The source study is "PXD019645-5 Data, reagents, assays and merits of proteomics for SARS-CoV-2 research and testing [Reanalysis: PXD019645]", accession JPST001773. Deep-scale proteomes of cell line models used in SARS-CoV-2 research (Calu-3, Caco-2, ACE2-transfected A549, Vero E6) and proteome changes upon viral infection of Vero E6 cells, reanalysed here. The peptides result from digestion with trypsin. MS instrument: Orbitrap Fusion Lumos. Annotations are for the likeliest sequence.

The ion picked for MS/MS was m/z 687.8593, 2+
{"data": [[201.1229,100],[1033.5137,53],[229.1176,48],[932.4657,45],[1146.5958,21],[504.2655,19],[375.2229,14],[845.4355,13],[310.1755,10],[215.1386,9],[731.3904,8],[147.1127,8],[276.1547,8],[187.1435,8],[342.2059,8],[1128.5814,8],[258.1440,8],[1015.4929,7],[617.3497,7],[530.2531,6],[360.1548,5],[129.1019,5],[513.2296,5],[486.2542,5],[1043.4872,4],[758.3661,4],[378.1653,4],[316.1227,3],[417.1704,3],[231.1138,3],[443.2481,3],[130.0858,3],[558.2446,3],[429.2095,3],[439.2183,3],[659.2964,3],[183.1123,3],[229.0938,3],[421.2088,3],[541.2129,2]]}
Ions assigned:
129.1019	y1-H2O
130.0858	y1-NH3
147.1127	y1
187.1435	int LT-CO
201.1229	a2
215.1386	int LT
229.0938	int NN
229.1176	b2
258.1440	y2-H2O
276.1547	y2
316.1227	int SNN
375.2229	y3
417.1704	int TSNN
429.2095	int SNNI
443.2481	b4
486.2542	y4-H2O
504.2655	y4
617.3497	y5
731.3904	y6
758.3661	b7
845.4355	y7
932.4657	y8
1033.5137	y9
1128.5814	y10-H2O
1146.5958	y10
First choice: DILTSNNIEVEK
Conf.: 0.99
Other contenders: none
Modifications: none
Chemical formula: C58H99N15O23
Error: +0.2 ppm
Bonds covered: 10 of 11
Order taken from the database: D1-I2